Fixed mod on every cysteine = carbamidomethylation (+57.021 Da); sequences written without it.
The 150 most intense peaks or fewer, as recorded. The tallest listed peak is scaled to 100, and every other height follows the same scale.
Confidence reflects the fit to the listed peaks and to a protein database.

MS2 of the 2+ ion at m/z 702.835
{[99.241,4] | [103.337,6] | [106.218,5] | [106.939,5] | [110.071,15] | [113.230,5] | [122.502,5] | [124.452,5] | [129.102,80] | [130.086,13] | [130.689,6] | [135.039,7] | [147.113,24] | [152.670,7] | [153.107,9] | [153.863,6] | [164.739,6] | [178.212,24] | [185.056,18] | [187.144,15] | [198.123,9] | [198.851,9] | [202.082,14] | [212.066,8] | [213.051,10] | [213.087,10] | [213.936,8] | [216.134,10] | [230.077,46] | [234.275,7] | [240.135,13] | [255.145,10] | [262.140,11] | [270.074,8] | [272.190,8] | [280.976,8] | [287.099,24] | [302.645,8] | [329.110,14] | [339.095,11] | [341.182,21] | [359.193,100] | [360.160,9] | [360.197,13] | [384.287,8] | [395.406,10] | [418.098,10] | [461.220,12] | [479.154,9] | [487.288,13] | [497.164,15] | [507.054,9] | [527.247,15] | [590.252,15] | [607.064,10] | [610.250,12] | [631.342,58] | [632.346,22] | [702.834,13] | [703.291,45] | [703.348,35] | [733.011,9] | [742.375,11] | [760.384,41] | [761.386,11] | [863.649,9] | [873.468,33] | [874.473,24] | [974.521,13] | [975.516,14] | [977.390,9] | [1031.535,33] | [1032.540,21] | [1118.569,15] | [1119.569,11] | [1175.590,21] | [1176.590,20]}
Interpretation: NN[Deamidated]GSGTLEGSKPDK 90% or N[Deamidated]NGSGTLEGSKPDK 10%
Too few site-determining ions to place the modification firmly.
Modified residues: deamidation on N2
Chemical formula: C56H93N17O25
Explained intensity: 62%
Stretches of unproven order: N1-N2, G9-S10
Interpreted peaks for the leading candidate: y_3 359.193 | y_1-H2O 129.102 | y_6 631.342 | b_2 230.077 | y_7 760.384 | y_8 873.468 | y_10 1031.535 | y_1 147.113 | b_3 287.099 | y_8 iso1 874.473 | y_6 iso1 632.346 | y_12 1175.590 | y_10 iso1 1032.540 | y_3-H2O 341.182 | y_12 iso1 1176.590 | y_11 1118.569 | a_2 202.082 | y_9 iso1 975.516 | y_9 974.521 | y_1-NH3 130.086 | precursor^2 702.834 | y_4 487.288 | y_3 iso1 360.197 | y_7-H2O 742.375 | y_7 iso1 761.386 | y_11 iso1 1119.569 | y_2 262.140 | b_2-NH3 213.051 | int PD 213.087 | int SK 216.134 | int SK-H2O 198.123 | b_3-NH3 270.074 | b_2-H2O 212.066

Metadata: Material from Borreliella burgdorferi was analysed.